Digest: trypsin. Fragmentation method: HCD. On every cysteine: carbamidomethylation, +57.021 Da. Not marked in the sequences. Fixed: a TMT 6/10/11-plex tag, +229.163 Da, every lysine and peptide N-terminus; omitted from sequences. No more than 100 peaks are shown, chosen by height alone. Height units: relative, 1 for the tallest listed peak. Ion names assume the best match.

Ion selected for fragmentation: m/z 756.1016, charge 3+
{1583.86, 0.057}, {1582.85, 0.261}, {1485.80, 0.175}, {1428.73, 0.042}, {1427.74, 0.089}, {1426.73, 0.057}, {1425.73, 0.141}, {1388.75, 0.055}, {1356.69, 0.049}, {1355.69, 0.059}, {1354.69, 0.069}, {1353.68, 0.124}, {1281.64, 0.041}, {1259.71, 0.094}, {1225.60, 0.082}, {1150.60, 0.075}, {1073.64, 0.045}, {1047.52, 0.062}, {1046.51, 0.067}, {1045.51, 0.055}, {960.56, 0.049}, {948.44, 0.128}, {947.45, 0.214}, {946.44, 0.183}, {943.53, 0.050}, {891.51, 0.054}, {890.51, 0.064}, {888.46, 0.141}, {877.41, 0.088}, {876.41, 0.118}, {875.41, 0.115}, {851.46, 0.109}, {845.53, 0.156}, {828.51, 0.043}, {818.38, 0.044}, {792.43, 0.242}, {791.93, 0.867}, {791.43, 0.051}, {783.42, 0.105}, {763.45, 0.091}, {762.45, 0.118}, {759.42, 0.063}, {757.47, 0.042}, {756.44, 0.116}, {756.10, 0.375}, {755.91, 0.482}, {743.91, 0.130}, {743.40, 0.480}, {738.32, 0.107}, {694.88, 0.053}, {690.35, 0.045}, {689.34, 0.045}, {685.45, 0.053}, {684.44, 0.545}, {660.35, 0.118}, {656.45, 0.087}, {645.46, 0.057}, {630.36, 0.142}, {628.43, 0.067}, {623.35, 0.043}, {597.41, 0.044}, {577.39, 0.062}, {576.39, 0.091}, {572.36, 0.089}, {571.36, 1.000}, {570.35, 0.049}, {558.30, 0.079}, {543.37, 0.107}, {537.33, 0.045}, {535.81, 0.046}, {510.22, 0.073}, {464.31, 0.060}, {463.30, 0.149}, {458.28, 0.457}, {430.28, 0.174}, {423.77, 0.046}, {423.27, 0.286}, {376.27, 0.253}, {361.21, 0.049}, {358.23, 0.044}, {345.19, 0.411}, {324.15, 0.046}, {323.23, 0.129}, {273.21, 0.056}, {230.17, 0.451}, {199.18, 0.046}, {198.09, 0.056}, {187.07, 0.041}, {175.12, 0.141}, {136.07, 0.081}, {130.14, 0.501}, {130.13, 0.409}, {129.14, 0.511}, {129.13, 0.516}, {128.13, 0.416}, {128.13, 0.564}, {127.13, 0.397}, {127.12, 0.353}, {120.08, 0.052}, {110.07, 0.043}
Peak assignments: reporter ion = 127.12, reporter ion = 127.13, reporter ion = 128.13, reporter ion = 128.13, reporter ion = 129.13, reporter ion = 129.14, reporter ion = 130.13, reporter ion = 130.14, internal-EG = 187.07, cleaved tag = 230.17, y3++ = 323.23, internal-PPE = 324.15, b1+ = 345.19, y1+ = 376.27, y5++ = 423.27, y5++ 13C = 423.77, a2+ = 430.28, b2+ = 458.28, internal-PPEGE = 510.22, y7++ = 537.33, a3+ = 543.37, b3+ = 571.36, b3+ 13C = 572.36, y3-NH3+ = 628.43, y9++ = 630.36, y3+ = 645.46, a4+ = 656.45, b4+ = 684.44, b4+ 13C = 685.45, y10++ = 694.88, y11++ = 743.40, y11++ 13C = 743.91, p+++ = 756.10, p+++ 13C = 756.44, y12-NH3++ = 783.42, y12++ = 791.93, y12++ 13C = 792.43, y5-NH3+ = 828.51, y5+ = 845.53, y6-NH3+ = 943.53, y6+ = 960.56, y7+ = 1073.64, y9+ = 1259.71, y10+ = 1388.75, y11+ = 1485.80, y12+ = 1582.85, y12+ 13C = 1583.86
Putative peptide: DILIPPEGELDAELRK
ID confidence: 99%
Other candidates: none in contention
Modified residues: only the fixed ones | Formula: C96[13C]8H174N22[15N]2O31 | Mass error: -6.9 ppm | Explained intensity: 71% | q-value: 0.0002 | Observed mass: 2265.283 Da
Likely interfering peptide: QAEMEGAVQSIQGELSK/3 at m/z 755.07, with y2+ = 463.30, b3+ = 558.30, y3+ = 576.39, b4+ = 689.34, y5+ = 762.45, b5+ = 818.38, b6+ = 875.41, y6+ = 890.51, b7+ = 946.44, b8+ = 1045.51